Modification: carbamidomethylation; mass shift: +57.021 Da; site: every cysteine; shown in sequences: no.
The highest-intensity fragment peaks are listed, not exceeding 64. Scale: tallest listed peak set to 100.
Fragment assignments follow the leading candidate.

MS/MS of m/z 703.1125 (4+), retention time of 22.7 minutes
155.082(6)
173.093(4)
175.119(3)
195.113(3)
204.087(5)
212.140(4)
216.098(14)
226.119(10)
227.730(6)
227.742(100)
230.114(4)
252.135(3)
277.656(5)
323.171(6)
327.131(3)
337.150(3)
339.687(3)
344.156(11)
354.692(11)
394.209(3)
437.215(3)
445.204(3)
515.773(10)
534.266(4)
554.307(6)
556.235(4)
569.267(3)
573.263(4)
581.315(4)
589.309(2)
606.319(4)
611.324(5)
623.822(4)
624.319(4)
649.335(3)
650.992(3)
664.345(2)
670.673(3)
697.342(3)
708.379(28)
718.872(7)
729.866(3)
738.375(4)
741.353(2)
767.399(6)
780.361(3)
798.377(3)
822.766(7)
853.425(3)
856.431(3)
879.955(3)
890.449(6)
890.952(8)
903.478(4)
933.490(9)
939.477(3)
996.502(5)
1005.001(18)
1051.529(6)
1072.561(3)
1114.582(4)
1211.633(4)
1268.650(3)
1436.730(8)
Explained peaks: 175.119 is y1 +R, 554.307 is y5, 277.656 is y5^2, 611.324 is y6 +G, 708.379 is y7 +P, 354.692 is y7^2, 933.490 is y9 +PQ, 515.773 is y10^2 +P, 1072.561 is y21^2, 822.766 is y25^3, 649.335 is y26^4 +Q, 216.098 is b2 +SQ, 344.156 is b3 +Q, 569.267 is b6 +PAG, 623.822 is b12^2, 890.449 is b18^2, 1051.529 is b21^2 +PPQ, 327.131 is b3-NH3, 853.425 is b17-NH3^2, 226.119 is internal PAG, 252.135 is internal GPP, 323.171 is internal PPQ, 394.209 is internal PPAQ, 437.215 is internal PPQGG, 534.266 is internal PPPQGG, 581.315 is internal PAQQR, 624.319 is b12^2 isotope, 890.952 is b18^2 isotope
ID: SQQPAGPPAQQRPPPQGGPPQPGPGPQR
ID confidence: very likely
Modified residues: none
Chemical formula: C121H189N41O37
Theoretical neutral mass: 2808.4168 Da
Matched intensity: 42%
Observed mass: 2808.421 Da
Peptide ends: one end was not made by the enzyme

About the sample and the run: Proteolysis was carried out with trypsin. Ion dissociation was performed by HCD.